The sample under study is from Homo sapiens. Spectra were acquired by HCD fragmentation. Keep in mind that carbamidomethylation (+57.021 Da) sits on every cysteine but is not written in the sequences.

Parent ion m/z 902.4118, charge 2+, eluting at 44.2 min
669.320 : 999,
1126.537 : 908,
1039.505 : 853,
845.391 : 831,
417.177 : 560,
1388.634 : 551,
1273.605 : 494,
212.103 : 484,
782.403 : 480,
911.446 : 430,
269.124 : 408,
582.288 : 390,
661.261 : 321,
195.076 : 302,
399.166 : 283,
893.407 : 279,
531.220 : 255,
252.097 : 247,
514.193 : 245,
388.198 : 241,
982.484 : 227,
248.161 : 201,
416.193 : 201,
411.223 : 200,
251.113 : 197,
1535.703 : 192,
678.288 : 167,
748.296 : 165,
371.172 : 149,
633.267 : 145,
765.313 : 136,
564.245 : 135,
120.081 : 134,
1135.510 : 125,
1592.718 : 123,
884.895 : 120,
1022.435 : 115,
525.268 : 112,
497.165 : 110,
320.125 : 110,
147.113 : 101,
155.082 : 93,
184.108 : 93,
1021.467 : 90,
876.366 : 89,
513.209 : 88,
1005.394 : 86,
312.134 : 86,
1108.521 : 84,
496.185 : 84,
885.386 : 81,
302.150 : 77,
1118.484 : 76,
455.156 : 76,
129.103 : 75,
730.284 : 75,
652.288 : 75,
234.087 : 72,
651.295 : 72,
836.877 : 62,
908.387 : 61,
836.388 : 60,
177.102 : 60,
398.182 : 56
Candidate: NPGFDFSGAEISGNYTK
Estimated probability: 99%
Modified residues: none | Calculated mass: 1802.8111 Da | Precursor error: -1.2 ppm | Intensity explained: 90% | From protein: NudC domain-containing protein 2 (NUDCD2, Q8WVJ2) | Stretches of unproven order: none
Matched peaks:
mz,ion
120.081,F immonium
129.103,y1-H2O
147.113,y1
155.082,int. PG
184.108,a2
195.076,b2-NH3
212.103,b2
248.161,y2
251.113,b3-H2O
252.097,b3-NH3
269.124,b3
302.150,int. PGF
320.125,int. GFD
388.198,a4
398.182,b4-H2O
399.166,b4-NH3
411.223,y3
416.193,b4
417.177,int. PGFD
513.209,b5-H2O
514.193,b5-NH3
525.268,y4
531.220,b5
564.245,int. PGFDF
582.288,y5
652.288,y6-NH3
661.261,b6-NH3
669.320,y6
678.288,b6
748.296,b7-NH3
765.313,b7
782.403,y7
836.388,y16-H2O^2+
836.877,y16-NH3^2+
845.391,y16^2+
893.407,parent-H2O^2+
911.446,y8
982.484,y9
1005.394,b10-NH3
1039.505,y10
1108.521,y11-H2O
1118.484,b11-NH3
1126.537,y11
1135.510,b11
1273.605,y12
1388.634,y13
1535.703,y14
1592.718,y15